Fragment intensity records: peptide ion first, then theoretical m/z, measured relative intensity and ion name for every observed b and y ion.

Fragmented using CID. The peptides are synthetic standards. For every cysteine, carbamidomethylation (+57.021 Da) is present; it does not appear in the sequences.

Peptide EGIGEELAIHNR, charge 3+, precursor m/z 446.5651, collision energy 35
145.0846 / 1% y2^2
175.1190 / 3% y1
187.0713 / 7% b2
213.6140 / 2% y3^2
270.1561 / 2% y4^2
289.1619 / 1% y2
300.1554 / 3% b3
305.6746 / 17% y5^2
357.1768 / 1% b4
362.2166 / 13% y6^2
426.2208 / 5% y3
426.7379 / 86% y7^2
486.2195 / 2% b5
491.2592 / 48% y8^2
519.7700 / 100% y9^2
525.2667 / 1% b10^2
539.3049 / 1% y4
576.3120 / 5% y10^2
582.2882 / 1% b11^2
604.8228 / 1% y11^2
610.3420 / 1% y5
615.2620 / 1% b6
723.4260 / 1% y6
728.3461 / 1% b7
799.3832 / 1% b8
852.4686 / 1% y7
912.4673 / 1% b9

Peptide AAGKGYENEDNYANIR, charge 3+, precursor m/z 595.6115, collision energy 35
175.1190 / 2% y1
193.1133 / 1% b5^2
200.1030 / 1% b3
201.6266 / 1% y3^2
237.1452 / 1% y4^2
274.6450 / 1% b6^2
288.2030 / 5% y2
318.6768 / 4% y5^2
328.1979 / 3% b4
339.1663 / 1% b7^2
375.6983 / 5% y6^2
385.2194 / 2% b5
396.1878 / 4% b8^2
402.2459 / 26% y3
433.2118 / 5% y7^2
460.7090 / 19% b9^2
473.2831 / 100% y4
497.7331 / 4% y8^2
518.2225 / 32% b10^2
548.2827 / 8% b6
554.7545 / 10% y9^2
575.2440 / 34% b11^2
619.2758 / 5% y10^2
636.3464 / 32% y5
656.7756 / 78% b12^2
677.3253 / 10% b7
692.2942 / 11% b13^2
729.3182 / 3% y12^2
749.3157 / 9% b14^2
750.3893 / 22% y6
791.3682 / 8% b8
793.3657 / 2% y13^2
805.8577 / 6% b15^2
821.8764 / 21% y14^2
857.3950 / 2% y15^2
865.4163 / 18% y7
920.4108 / 7% b9
994.4589 / 2% y8
1035.4377 / 5% b10
1108.5018 / 1% y9
1149.4807 / 3% b11
1237.5443 / 1% y10
1383.5812 / 1% b13

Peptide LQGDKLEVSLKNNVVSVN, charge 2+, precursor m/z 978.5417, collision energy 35
299.1714 / 1% b3
319.1612 / 1% y3
414.1983 / 4% b4
418.2296 / 2% y4
517.2980 / 1% y5
537.3011 / 1% y10^2
542.2933 / 5% b5
542.3058 / 5% b10^2
606.3533 / 2% b11^2
631.3409 / 1% y6
651.3566 / 1% y12^2
655.3774 / 8% b6
663.3748 / 2% b12^2
720.3963 / 4% b13^2
745.3839 / 3% y7
769.9305 / 21% b14^2
771.9461 / 11% y14^2
784.4199 / 17% b7
819.4647 / 32% b15^2
829.4596 / 5% y15^2
857.9703 / 10% y16^2
862.9807 / 24% b16^2
873.4789 / 10% y8
883.4883 / 50% b8
912.5149 / 100% b17^2
921.9996 / 7% y17^2
986.5629 / 2% y9
1073.5950 / 21% y10
1083.6045 / 31% b10
1172.6633 / 11% y11
1211.6995 / 11% b11
1301.7059 / 11% y12
1325.7423 / 5% b12
1414.7900 / 7% y13
1439.7853 / 6% b13
1538.8536 / 9% b14
1542.8850 / 2% y14
1637.9221 / 4% b15
1714.9333 / 2% y16

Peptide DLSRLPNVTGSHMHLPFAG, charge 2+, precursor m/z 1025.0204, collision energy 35
294.1448 / 1% y3
316.1503 / 1% b3
391.1976 / 10% y4
472.2514 / 4% b4
504.2816 / 5% y5
527.2504 / 1% y10^2
527.2880 / 1% b10^2
585.3355 / 6% b5
627.3084 / 1% y12^2
639.3335 / 9% b12^2
641.3406 / 5% y6
682.3882 / 1% b6
684.3299 / 1% y13^2
704.8537 / 15% b13^2
772.3810 / 11% y7
773.3832 / 55% b14^2
789.3983 / 1% y15^2
796.4312 / 4% b7
829.9252 / 100% b15^2
867.4489 / 6% y16^2
878.4516 / 7% b16^2
895.4996 / 12% b8
909.4399 / 5% y8
910.9648 / 6% y17^2
951.9858 / 17% b17^2
967.5069 / 26% y18^2
987.5043 / 33% b18^2
996.4720 / 17% y9
996.5472 / 17% b9
1053.4934 / 6% y10
1053.5687 / 6% b10
1140.6007 / 7% b11
1154.5411 / 6% y11
1253.6095 / 2% y12
1277.6597 / 11% b12
1367.6525 / 1% y13
1408.7002 / 23% b13
1464.7052 / 8% y14
1545.7590 / 12% b14
1577.7893 / 2% y15
1658.8431 / 26% b15
1733.8904 / 1% y16
1755.8959 / 1% b16

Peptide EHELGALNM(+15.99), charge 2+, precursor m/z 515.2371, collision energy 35
166.0532 / 32% y1
255.1214 / 1% b4^2
267.1088 / 8% b2
280.0962 / 92% y2
319.1506 / 1% b6^2
393.1802 / 71% y3
396.1514 / 11% b3
450.7158 / 7% y8^2
464.2173 / 11% y4
509.2354 / 4% b4
521.2388 / 5% y5
566.2569 / 10% b5
634.3229 / 7% y6
637.2940 / 76% b6
750.3781 / 100% b7
763.3655 / 4% y7
864.4210 / 61% b8
900.4244 / 3% y8